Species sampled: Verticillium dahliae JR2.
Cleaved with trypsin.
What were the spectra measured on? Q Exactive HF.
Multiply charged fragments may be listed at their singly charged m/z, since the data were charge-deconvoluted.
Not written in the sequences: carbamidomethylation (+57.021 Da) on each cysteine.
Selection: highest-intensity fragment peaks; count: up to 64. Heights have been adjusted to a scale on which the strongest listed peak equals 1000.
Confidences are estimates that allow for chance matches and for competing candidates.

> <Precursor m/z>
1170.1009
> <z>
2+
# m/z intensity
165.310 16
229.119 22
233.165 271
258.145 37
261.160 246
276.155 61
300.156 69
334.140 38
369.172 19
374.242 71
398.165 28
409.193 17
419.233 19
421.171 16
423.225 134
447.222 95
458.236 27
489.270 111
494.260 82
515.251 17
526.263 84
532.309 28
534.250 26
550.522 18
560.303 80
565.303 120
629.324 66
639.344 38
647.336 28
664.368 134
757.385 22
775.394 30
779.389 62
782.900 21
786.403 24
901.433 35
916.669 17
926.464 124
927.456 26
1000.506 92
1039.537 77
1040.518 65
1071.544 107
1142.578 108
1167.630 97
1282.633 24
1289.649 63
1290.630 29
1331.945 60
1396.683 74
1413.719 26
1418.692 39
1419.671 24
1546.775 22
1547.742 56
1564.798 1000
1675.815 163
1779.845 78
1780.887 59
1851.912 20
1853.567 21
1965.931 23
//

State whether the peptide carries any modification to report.
No, none to report.

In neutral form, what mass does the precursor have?
M = (m/z − 1.00728) × 2 = 2338.187 Da.

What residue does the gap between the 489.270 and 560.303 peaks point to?
The separation is 71.033, consistent with alanine (A) at residue mass 71.037.

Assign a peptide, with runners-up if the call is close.
1. FIIDASQPANDKIFDVAAFEK (99%)

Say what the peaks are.
229.119 (ID internal) | 233.165 (a2) | 258.145 (y2-H2O) | 261.160 (b2) | 276.155 (y2) | 300.156 (IDA internal) | 374.242 (b3) | 398.165 (PAND internal) | 423.225 (y3) | 489.270 (b4) | 494.260 (y4) | 526.263 (PANDK internal) | 532.309 (a5) | 560.303 (b5) | 565.303 (y5) | 629.324 (b6-H2O) | 639.344 (PANDKI internal) | 647.336 (b6) | 664.368 (y6) | 757.385 (b7-H2O) | 775.394 (b7) | 779.389 (y7) | 782.900 (y14 2+) | 926.464 (y8) | 1039.537 (y9) | 1040.518 (b10-NH3) | 1167.630 (y10) | 1282.633 (b12-H2O) | 1396.683 (y12) | 1413.719 (b13) | 1546.775 (y14-H2O) | 1564.798 (y14) | 1675.815 (b15) | 1965.931 (y18)

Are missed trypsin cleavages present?
Cleavage was missed after K12, for a total of 1.

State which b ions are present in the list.
b2, b3, b4, b5, b6, b7, b13 and b15.